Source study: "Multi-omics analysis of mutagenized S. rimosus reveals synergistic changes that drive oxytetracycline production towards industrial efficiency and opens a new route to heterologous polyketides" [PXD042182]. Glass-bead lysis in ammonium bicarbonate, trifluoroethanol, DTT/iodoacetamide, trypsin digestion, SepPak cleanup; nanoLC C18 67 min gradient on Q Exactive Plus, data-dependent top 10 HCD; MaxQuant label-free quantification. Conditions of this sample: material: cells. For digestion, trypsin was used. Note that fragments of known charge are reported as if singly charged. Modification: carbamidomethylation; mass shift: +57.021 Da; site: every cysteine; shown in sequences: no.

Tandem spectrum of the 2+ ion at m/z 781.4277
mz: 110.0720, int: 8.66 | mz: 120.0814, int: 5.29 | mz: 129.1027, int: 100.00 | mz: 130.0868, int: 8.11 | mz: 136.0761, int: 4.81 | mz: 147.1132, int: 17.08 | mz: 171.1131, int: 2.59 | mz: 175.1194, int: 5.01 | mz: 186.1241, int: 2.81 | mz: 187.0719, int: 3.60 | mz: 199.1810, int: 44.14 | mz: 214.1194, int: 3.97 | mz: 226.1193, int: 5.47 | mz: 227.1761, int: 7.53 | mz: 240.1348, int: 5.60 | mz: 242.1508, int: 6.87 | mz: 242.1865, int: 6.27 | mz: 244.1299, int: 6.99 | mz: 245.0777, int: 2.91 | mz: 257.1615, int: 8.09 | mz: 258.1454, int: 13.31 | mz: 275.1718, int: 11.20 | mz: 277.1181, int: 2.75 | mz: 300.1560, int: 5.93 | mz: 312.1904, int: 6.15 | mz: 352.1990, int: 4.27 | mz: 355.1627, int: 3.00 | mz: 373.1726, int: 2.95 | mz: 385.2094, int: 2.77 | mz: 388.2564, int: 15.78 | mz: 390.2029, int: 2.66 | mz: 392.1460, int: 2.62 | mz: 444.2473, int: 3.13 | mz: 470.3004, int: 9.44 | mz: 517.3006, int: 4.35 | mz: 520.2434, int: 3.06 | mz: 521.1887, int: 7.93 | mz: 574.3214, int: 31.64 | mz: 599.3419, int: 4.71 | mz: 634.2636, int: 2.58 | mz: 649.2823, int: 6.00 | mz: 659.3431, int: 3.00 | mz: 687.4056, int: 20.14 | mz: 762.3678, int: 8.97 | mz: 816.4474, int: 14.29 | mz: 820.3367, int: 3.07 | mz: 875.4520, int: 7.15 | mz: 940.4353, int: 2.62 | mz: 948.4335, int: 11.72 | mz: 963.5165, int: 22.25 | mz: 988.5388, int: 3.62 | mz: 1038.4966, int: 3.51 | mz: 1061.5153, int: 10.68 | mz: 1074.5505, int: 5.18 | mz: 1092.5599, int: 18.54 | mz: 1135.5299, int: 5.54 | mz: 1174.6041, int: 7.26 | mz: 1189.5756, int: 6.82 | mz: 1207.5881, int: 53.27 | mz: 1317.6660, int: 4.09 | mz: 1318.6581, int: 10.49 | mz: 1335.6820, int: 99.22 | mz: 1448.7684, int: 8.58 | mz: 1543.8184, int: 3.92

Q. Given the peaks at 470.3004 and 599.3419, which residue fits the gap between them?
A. The observed gap, 129.0415, agrees with the residue mass of glutamate (E), 129.0426.

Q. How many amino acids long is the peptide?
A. It has 13 residues.

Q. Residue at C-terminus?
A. That is lysine (K).

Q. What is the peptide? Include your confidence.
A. LIKDEFEIGELQK
Chance of being right: 99%

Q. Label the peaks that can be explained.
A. y1-18 (129.1027); y11 (1335.6820); y10 (1207.5881); a2 (199.1810); y5 (574.3214); y8 (963.5165); y6 (687.4056); y9 (1092.5599); y1 (147.1132); y3 (388.2564); y7 (816.4474); y2-17 (258.1454); y2 (275.1718); y11-17 (1318.6581); b4 (470.3004); y12 (1448.7684); y1-17 (130.0868); y2-18 (257.1615); int. DEFE (521.1887); b2 (227.1761); b10 (1174.6041); b7 (875.4520); int. KD (244.1299); int. LQ (242.1508); y10-18 (1189.5756); int. IK (242.1865); int. EIG (300.1560); imm F (120.0814); y9-18 (1074.5505); b5 (599.3419); y4 (517.3006); y11-18 (1317.6660); b8 (988.5388); int. GE (187.0719); int. KDEF (520.2434); y11-18^2+ (659.3431); int. KDE-18 (355.1627); int. KDE (373.1726); int. DE (245.0777); int. EF (277.1181); int. FEI (390.2029); int. DEF (392.1460); int. IG (171.1131)

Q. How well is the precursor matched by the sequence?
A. Calc. m/z 781.4272, error +0.6 ppm.